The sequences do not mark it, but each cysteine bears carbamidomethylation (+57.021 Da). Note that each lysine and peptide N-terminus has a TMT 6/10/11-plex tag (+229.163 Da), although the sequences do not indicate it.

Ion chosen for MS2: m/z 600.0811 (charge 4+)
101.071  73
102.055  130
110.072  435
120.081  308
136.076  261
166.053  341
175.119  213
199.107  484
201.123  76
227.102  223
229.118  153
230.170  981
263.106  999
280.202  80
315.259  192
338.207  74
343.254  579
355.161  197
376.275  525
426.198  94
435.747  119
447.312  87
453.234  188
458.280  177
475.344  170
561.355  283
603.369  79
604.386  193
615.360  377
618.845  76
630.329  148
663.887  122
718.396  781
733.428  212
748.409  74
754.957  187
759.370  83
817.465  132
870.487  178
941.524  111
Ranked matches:
- LPYDVTPEQALAHEEVK	99%
Formula: C103[13C]8H175N23[15N]2O33
Mass error: -1.7 ppm
Intensity explained: 54%
Protein: Ras GTPase-activating-like protein IQGAP1 (IQGAP1, P46940)
Position in protein: 1112-1128
Order taken from the database: P2-Y3, T6-L11
Peak annotations: 101.07: imm(Q), 102.06: imm(E), 110.07: imm(H), 136.08: imm(Y), 230.17: whole tag, 315.26: a1, 343.25: b1, 355.16: internal-PEQ, 376.28: y1, 426.20: internal-PEQA, 435.75: y5^2, 475.34: y2, 603.37: b3, 604.39: y3, 618.85: y9-NH3^2, 718.40: b4, 733.43: y4, 817.47: b5, 870.49: y5, 941.52: y6

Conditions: Material from Homo sapiens was analysed. Lenticule stroma pooled, SDT lysis, FASP trypsin digestion, TMT labelling (6 channels), high-pH reversed-phase fractionation; nano-LC C18, Q Exactive positive mode, data-dependent top-10 HCD. Experimental condition: run type: fraction series; material: corneal stroma tissue (surgical lenticule); clinical group: myopia; tmt channels: low myopia (3 pools) and high myopia (3 pools); fraction: fraction 5. Proteins were proteolysed with trypsin. Instrument and fragmentation method: Q Exactive, HCD.